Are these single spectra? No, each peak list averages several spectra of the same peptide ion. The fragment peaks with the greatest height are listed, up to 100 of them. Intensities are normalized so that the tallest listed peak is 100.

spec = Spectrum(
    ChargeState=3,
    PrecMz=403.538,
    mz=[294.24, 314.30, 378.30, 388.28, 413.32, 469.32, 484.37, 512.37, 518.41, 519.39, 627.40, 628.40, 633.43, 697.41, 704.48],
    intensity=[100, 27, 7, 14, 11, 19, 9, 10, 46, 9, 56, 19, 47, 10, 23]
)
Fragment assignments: 469.32 (y3+ +M[Oxidation]FR); 697.41 (y5+ +DI); 294.24 (b2+ +RH); 512.37 (b4+ +FA); 627.40 (b5+ +D); 314.30 (b5++); 413.32 (a3+); 628.40 (b5+ 13C)
Candidate: RHFADIM[Oxidation]FR (prob. 0.98)
Chemical formula: C54H81N17O13S
Intensity explained: 62%

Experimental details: The origin of the sample is Zea mays. Fragmentation by HCD. MS2 resolution: low (0.5 m/z tolerance).